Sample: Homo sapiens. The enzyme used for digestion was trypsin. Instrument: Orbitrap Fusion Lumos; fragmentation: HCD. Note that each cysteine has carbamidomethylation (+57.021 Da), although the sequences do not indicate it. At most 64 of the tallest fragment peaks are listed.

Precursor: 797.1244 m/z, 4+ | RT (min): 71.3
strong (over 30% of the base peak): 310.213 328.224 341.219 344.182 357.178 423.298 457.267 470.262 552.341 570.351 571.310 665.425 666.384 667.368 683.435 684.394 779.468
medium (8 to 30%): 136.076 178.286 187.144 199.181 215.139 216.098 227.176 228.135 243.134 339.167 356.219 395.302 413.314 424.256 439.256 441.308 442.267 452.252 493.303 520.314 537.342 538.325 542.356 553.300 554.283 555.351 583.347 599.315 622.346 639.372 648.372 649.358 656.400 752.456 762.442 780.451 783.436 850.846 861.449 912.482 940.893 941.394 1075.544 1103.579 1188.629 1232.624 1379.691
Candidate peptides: {"LHQDHFTSPDEYDDPTVLYEAIVSHEK": 0.60, "another sequence or form": 0.40}
Observed mass: 3184.468 Da
Matched peaks: 599.315 y(5), 783.436 y(7), 912.482 y(8), 1075.544 y(9), 1188.629 y(10), 850.846 b(14)^2, 940.893 b(16)-H2O^2, 136.076 immonium Y, 941.394 b(16)-H2O^2 iso1